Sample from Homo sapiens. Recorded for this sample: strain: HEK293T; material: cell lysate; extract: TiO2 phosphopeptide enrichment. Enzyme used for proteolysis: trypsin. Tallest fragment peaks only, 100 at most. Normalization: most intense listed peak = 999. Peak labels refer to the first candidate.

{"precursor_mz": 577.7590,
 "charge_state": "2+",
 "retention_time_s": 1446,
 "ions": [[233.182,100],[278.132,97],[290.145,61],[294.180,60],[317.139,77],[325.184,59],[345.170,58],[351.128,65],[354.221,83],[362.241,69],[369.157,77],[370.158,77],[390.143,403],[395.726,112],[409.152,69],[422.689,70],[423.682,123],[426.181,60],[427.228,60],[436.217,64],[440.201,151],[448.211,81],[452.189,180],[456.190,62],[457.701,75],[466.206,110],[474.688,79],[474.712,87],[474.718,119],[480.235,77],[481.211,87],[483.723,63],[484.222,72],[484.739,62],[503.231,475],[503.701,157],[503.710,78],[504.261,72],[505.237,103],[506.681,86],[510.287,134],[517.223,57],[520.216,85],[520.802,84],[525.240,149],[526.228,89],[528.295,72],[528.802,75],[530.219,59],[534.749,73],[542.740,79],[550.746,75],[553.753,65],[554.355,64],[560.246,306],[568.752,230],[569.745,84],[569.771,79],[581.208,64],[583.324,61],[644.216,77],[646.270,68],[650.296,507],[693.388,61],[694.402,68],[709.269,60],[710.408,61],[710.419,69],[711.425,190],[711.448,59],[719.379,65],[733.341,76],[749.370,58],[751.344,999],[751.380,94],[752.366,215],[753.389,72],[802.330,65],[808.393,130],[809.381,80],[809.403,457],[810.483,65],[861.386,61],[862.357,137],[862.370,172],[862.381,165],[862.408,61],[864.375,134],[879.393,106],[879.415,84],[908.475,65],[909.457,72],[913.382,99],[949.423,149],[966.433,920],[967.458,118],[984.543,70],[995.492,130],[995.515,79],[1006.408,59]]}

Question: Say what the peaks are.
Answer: 317.139 -> y4-NH3++, 390.143 -> y2, 440.201 -> y6++, 474.712 -> y7-H2O++, 483.723 -> y7++, 484.222 -> y7++ 13C, 503.231 -> y3, 525.240 -> y8-H2O++, 568.752 -> prec-H2O++, 650.296 -> y4, 733.341 -> y5-H2O, 751.344 -> y5, 861.386 -> y6-H2O, 862.370 -> y6-NH3, 879.393 -> y6, 949.423 -> y7-NH3, 966.433 -> y7

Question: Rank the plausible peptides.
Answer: STSQTFIY(ph)K (99%)

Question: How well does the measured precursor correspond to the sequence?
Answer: Using the theoretical m/z of 577.7601, one obtains an error of -1.9 ppm.

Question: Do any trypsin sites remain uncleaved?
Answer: No.

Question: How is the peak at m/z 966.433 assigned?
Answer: That's y7 at m/z 966.433, in other words the last 7 residues (SQTFIYK), charge 1+.